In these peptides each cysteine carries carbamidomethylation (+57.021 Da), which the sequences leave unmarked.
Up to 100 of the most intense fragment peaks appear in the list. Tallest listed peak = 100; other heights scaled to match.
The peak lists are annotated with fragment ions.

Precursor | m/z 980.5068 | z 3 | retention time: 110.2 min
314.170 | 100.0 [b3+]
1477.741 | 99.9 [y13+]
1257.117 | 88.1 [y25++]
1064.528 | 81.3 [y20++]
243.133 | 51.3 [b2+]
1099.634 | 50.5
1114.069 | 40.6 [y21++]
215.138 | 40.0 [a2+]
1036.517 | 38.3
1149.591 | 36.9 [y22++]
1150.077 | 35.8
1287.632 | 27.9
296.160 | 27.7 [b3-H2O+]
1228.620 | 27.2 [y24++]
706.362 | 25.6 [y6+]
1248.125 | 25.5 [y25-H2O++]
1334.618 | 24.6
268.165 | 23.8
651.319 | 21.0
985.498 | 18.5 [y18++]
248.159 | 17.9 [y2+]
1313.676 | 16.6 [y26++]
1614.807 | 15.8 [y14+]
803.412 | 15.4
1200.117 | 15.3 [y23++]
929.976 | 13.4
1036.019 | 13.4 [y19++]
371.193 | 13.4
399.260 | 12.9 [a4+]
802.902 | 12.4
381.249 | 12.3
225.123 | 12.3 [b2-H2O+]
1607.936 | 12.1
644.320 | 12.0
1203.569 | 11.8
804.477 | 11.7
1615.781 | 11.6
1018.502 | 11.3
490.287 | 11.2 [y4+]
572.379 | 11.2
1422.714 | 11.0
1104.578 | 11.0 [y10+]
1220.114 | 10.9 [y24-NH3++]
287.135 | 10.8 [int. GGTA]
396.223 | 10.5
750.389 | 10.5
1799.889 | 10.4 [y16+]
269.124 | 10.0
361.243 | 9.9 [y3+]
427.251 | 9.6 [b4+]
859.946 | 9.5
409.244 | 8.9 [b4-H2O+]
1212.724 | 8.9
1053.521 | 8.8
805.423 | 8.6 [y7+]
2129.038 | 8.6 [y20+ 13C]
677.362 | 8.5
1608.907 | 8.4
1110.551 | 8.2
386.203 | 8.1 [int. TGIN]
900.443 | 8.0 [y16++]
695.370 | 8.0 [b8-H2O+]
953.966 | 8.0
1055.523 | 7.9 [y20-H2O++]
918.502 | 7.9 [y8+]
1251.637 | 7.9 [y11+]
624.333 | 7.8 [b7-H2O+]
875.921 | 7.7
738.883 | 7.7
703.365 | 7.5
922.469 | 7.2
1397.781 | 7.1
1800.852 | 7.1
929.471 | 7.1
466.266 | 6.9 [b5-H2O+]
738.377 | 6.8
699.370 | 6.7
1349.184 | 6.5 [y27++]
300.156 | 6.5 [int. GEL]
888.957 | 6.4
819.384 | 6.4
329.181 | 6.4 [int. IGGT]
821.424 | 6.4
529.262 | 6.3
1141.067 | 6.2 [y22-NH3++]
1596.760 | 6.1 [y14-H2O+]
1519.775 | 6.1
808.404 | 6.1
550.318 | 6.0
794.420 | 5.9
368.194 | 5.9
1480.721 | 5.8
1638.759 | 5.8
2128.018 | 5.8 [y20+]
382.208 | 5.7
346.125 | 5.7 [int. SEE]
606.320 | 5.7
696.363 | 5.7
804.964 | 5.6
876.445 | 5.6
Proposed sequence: ELAIGGTAVGTGINAHPEFGELVSEEITK - very strong
Modified residues: none; Precursor mass error: +2.1 ppm; Share of listed intensity explained: 61%; Cleavages seen: 21 of 28; Protein match: Fumarate hydratase class II (fumC, A0ABM5M0W0); Position in protein: 222-250; Taxon: Bacillus atrophaeus; Observed mass: 2938.499 Da; Residues the ladder does not order: E1-L2, G12-I13, N14-A15, P17-E18, G20-E21, S24-E25, T28-K29
Looks chimeric with: KFQAGELDWAGMPLGQLPTESLPSLKK, 3+, precursor 981.19. Ions: y5+ 572.379, y10+ 1099.634, y11+ 1212.724, b12+ 1334.618, y15+ 1607.936

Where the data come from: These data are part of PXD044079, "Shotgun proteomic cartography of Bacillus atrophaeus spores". Material from Bacillus atrophaeus ATCC 9372 was analysed. Conditions of this sample: strain: ATCC 9372; material: spores; extract: SDS-PAGE single band, trypsin digest. Peptides were produced with trypsin as the protease. MS used: Q Exactive HF.